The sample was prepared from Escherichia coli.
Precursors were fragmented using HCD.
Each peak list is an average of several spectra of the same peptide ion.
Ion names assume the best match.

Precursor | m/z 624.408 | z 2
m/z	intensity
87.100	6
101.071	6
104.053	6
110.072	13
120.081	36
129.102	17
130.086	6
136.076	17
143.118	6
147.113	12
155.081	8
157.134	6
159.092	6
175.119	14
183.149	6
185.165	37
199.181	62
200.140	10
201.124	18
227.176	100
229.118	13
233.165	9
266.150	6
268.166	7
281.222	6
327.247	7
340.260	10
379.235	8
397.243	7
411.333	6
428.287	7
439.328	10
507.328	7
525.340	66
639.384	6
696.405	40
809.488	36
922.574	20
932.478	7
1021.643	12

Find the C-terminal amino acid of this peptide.
The residue is lysine (K).

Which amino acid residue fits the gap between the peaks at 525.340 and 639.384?
The gap amounts to 114.044; the matching residue is asparagine (N) at residue mass 114.043.

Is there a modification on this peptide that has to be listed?
Nope.

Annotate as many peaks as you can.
[(227.176, "b2"), (525.340, "y5"), (199.181, "a2"), (696.405, "y7"), (809.488, "y8"), (922.574, "y9"), (129.102, "y1-H2O"), (1021.643, "y10"), (147.113, "y1"), (439.328, "b4"), (379.235, "int. PPAL"), (428.287, "y4"), (639.384, "y6"), (266.150, "int. PPA"), (130.086, "y1-NH3"), (411.333, "a4")]

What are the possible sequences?
LLVILGNPPALK - 0.99

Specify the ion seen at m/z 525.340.
Peak at m/z 525.340, assigned y5: the last 5 residues (PPALK), charge 1+.

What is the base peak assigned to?
Peak m/z 227.176 -> b2: the first 2 residues (LL), charge 1+.

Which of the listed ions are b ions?
b2 and b4.

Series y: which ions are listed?
y1, y4, y5, y6, y7, y8, y9 and y10.